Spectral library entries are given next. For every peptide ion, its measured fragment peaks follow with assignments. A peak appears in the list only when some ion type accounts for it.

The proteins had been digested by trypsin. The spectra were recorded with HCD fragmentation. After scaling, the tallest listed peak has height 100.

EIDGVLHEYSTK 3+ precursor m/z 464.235
[102.0550, 20.1%] [a1]
[110.0714, 100.0%] [immonium H]
[129.1025, 90.3%] [y1-H2O]
[130.0863, 44.4%] [y1-NH3]
[136.0760, 44.0%] [immonium Y]
[145.0611, 17.2%] [internal DG-CO]
[147.1129, 71.9%] [y1]
[173.0559, 23.1%] [internal DG]
[215.1392, 58.1%] [a2]
[225.1241, 26.4%] [b2-H2O]
[248.1622, 16.1%] [y2]
[251.1515, 16.1%] [internal LH]
[267.1092, 14.5%] [internal HE]
[272.1248, 34.5%] [internal DGV]
[286.1400, 13.0%] [internal IDG]
[335.1929, 13.1%] [y3]
[340.1502, 9.5%] [b3-H2O]
[380.1938, 9.3%] [internal LHE]
[382.6828, 64.8%] [y6²⁺]
[439.2251, 40.5%] [y7²⁺]
[498.2564, 21.7%] [y4]
[517.2687, 28.6%] [y9²⁺]
[565.7772, 18.1%] [y10-H2O²⁺]
[574.7828, 37.9%] [y10²⁺]
[609.2872, 10.2%] [y5-H2O]
[627.2983, 39.7%] [y5]
[764.3581, 65.5%] [y6]
[877.4439, 32.2%] [y7]
Confidence: 0.99

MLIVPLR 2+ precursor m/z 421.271
[104.0529, 49.2%] [immonium M]
[175.1189, 20.3%] [y1]
[183.1493, 22.0%] [internal PL-CO]
[185.1652, 30.8%] [internal IV-CO]
[211.1442, 16.3%] [internal PL]
[213.1603, 7.6%] [internal IV]
[217.1371, 90.1%] [a2]
[245.1317, 26.3%] [b2]
[368.2303, 21.3%] [y3-NH3]
[385.2565, 40.3%] [y3]
[484.3250, 40.2%] [y4]
[597.4088, 100.0%] [y5]
[710.4923, 26.9%] [y6]
Confidence: 0.99